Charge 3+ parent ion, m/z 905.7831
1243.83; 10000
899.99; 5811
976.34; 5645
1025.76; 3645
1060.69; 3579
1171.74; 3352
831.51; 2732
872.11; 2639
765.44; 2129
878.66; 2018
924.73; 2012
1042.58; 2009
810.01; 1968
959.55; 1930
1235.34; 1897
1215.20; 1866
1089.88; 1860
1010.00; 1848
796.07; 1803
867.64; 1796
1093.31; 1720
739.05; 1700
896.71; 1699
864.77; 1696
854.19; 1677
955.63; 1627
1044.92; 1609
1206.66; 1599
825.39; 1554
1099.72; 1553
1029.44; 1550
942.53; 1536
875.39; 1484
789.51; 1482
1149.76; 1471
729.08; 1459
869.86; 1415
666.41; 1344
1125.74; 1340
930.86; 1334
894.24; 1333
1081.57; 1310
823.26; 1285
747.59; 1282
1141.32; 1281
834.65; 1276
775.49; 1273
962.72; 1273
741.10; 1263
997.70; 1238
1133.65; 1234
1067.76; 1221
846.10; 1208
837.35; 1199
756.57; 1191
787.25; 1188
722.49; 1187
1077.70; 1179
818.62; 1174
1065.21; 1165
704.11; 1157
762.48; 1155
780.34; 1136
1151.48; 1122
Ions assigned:
  1243.83 y25++
  899.99 precursor-H2O+++
  976.34 y20++
  1025.76 y21++
  1060.69 y11
  1171.74 y23++
  831.51 y9
  765.44 b7
  1042.58 y11-H2O
  959.55 y10
  1215.20 y24++
  796.07 y16++
  1093.31 b22++
  942.53 y10-NH3
  1149.76 b23++
  666.41 b6
Call: TKGSYEVTGSDDETGKTQGSGVLLASK [0.99]
Mods: none | Chemical formula: C113H187N31O46 | Precursor mass error: +1.0 ppm | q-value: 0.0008 | Protein: Neuroblast differentiation-associated protein AHNAK (AHNAK, A0ABM5F573) | Location: 5559-5585 | Neutral mass: 2714.327 Da

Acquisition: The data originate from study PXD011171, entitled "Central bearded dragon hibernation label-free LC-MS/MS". The biological source of the sample is Pogona vitticeps. Tissue homogenized in RIPA buffer with protease inhibitors, trypsin digestion, nanoLC C18 60 min gradient, Orbitrap Fusion Lumos positive DDA, HCD with ion-trap MS2, label-free quantification, Mascot search. Proteolytic enzyme: trypsin. Instrument | Orbitrap Fusion Lumos. Expect fragment mass errors of up to 0.5 m/z.